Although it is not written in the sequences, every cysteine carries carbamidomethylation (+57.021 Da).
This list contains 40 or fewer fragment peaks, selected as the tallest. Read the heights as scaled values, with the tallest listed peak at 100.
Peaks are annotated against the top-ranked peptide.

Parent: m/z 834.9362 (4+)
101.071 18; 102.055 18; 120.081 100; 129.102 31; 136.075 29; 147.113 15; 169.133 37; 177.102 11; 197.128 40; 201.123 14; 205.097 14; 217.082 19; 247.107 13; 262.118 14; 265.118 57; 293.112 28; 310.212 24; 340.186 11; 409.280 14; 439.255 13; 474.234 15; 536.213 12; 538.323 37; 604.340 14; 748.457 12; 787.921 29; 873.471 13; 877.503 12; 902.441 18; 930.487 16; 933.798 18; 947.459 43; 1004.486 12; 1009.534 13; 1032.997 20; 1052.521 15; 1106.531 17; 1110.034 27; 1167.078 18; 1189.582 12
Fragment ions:
- b2, 197.128
- b5, 538.323
- a2, 169.133
- y1-H2O, 129.102
- y13^2, 787.921
- Y immonium, 136.075
- y19^2, 1110.034
- b3, 310.212
- Q immonium, 101.071
- E immonium, 102.055
- y24^3, 933.798
- y16^2, 930.487
- y18^2, 1052.521
- y1, 147.113
- b4, 409.280
- int(IVEP), 439.255
- b8, 877.503
- b7, 748.457
- int(EPL), 340.186
Peptide candidates:
1) PVIVEPLEQLDDEDGLPEKLAQKNPMYQK	highly likely, 90%
PTMs: none; Chemical formula: C148H238N36O49S; Calculated mass: 3335.6959 Da; Error: +5.9 ppm; Bond coverage: 11 of 28; Protein's organism: Homo sapiens; Precursor neutral mass: 3335.716 Da; Residues whose order the peaks leave open: P1-V2, P6-L7, Q9-L10, D12-E13, D14-L16, P17-Q28

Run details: The sample was prepared from Homo sapiens. Proteins were digested with trypsin. The technique used to fragment the peptides was HCD.